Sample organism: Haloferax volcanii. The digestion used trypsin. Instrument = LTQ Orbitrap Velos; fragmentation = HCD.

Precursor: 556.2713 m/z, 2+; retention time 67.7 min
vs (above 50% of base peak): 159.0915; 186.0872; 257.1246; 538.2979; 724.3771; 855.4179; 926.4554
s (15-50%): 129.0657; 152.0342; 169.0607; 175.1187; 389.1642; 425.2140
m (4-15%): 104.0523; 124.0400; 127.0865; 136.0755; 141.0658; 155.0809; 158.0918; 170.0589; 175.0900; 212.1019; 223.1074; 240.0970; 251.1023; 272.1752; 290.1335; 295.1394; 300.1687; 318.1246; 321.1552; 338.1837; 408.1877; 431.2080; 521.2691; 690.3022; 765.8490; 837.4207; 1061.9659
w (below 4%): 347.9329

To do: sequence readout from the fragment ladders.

At charge 2+, a precursor m/z of 556.2713 gives a neutral mass of 1110.528 Da.

y series, read from the C-terminus, beginning at water plus a proton (19.018):
y1 175.1187: +156.1009 = R
y2 338.1837: +163.0650 = Y
y3 425.2140: +87.0303 = S
y4 538.2979: +113.0839 = L/I
y5 724.3771: +186.0792 = W
y6 855.4179: +131.0408 = M
y7 926.4554: +71.0375 = A
Intact peptide (MH+) less the final y ion: 185.08 = a gap that could be A + N, or G + Q

The b ladder begins at 1.007 (a proton) and is read from the N-terminus:
b2 186.0872: +185.0799 = a gap that could be A + N, or G + Q
b3 257.1246: +71.0374 = A

These singly charged ions give only part of the sequence: [185.0799]AMWLSYR. L = Leu or Ile.

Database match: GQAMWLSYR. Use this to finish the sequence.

185.0799 = GQ (calculated 185.080)
Total: 1110.528 Da calculated, 1110.528 Da from the precursor.

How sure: 0.99
Ions assigned:
ion	m/z
Imm-M	104.0523
Imm-Y	136.0755
a(2)	158.0918
Imm-W	159.0915
b(2)-NH3	169.0607
y(1)	175.1187
b(2)	186.0872
internal-SY-CO	223.1074
b(3)-NH3	240.0970
internal-SY	251.1023
b(3)	257.1246
internal-WL-CO	272.1752
internal-MW-CO	290.1335
internal-WL	300.1687
internal-MW	318.1246
y(2)-NH3	321.1552
y(2)	338.1837
internal-AMW	389.1642
y(3)-NH3	408.1877
y(3)	425.2140
internal-MWL	431.2080
y(4)-NH3	521.2691
y(4)	538.2979
y(5)	724.3771
y(6)	855.4179
y(7)	926.4554